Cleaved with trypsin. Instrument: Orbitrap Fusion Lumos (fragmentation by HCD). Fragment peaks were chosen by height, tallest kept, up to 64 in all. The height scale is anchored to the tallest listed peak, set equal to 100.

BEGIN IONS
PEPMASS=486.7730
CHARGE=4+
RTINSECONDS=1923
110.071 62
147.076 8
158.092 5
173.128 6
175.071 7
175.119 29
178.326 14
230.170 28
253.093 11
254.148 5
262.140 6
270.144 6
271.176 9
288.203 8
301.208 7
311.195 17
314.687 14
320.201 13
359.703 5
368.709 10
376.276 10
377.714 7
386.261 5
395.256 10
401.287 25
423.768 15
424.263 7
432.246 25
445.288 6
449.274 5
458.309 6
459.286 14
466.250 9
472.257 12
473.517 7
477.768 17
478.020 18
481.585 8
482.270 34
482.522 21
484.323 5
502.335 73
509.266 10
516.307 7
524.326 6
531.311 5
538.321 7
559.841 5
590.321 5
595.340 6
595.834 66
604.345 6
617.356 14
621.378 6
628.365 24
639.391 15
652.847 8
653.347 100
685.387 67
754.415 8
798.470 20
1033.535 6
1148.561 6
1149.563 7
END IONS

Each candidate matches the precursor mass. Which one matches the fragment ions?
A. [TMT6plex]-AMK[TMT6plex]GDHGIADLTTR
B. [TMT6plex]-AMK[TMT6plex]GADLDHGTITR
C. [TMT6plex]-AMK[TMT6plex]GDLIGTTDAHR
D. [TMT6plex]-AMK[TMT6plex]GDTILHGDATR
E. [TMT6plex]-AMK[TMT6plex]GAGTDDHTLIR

[TMT6plex]-AMK[TMT6plex]GAGTDDHTLIR, choice E. Number of matched b and y ions: 5 for A, 6 for B, 5 for C, 5 for D and 17 for E.

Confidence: confident
Assignments: H immonium at 110.07, y1-NH3+ at 158.09, y1+ at 175.12, whole tag at 230.17, int. DH at 253.09, y2-NH3+ at 271.18, y2+ at 288.20, b1+ at 301.21, y5-H2O++ at 311.20, y5++ at 320.20, y6-H2O++ at 368.71, y6++ at 377.71, b3++ at 395.26, y3+ at 401.29, b4++ at 423.77, b2+ at 432.25, b5++ at 459.29, b10+++ at 481.59, prec-H2O++++ at 482.27, prec-NH3++++ at 482.52, y4-H2O+ at 484.32, y4+ at 502.34, b7++ at 538.32, b8++ at 595.83, y5-H2O+ at 621.38, y5+ at 639.39, b9++ at 653.35, y6+ at 754.42